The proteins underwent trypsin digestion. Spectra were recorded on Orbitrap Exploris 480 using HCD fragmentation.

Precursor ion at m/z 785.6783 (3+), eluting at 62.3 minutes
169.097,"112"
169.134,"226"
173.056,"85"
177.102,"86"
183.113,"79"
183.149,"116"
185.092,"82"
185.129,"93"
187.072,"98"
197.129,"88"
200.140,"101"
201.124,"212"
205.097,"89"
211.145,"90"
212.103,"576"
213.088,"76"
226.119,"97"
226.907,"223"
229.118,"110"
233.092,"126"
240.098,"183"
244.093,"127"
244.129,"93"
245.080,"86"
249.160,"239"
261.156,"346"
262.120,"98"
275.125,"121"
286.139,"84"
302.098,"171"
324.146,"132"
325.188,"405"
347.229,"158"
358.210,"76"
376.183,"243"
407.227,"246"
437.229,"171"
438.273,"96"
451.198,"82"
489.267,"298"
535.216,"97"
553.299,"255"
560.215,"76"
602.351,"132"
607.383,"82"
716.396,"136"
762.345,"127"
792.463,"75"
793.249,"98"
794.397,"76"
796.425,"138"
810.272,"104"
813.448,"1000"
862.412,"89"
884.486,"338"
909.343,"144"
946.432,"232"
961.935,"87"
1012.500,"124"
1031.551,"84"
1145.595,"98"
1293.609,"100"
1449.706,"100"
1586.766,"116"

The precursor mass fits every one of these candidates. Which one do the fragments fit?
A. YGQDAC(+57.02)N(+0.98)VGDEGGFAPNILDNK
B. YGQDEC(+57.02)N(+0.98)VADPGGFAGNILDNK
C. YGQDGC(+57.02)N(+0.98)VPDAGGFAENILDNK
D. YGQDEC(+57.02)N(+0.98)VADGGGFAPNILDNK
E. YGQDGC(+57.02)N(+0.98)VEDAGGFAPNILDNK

A, peptide YGQDAC(+57.02)N(+0.98)VGDEGGFAPNILDNK.

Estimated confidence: 0.90
Not ruled out: YGQ(+0.98)DAC(+57.02)NVGDEGGFAPNILDNK (prob. 0.05)
Peaks accounted for (best match): y7 813.448 | int. PNI 325.188 | y2 261.156 | y8 884.486 | y4 489.267 | int. PNILD 553.299 | y7(2+) 407.227 | y3 376.183 | y18(2+) 946.432 | int. GDE 302.098 | b8 909.343 | y7-NH3 796.425 | y6 716.396 | y5 602.351 | int. EGG 244.093 | b7 810.272 | y11 1145.595 | b7-NH3 793.249 | int. GGF 262.120 | b5 535.216 | int. PNIL 438.273 | y2-NH3 244.129 | y9 1031.551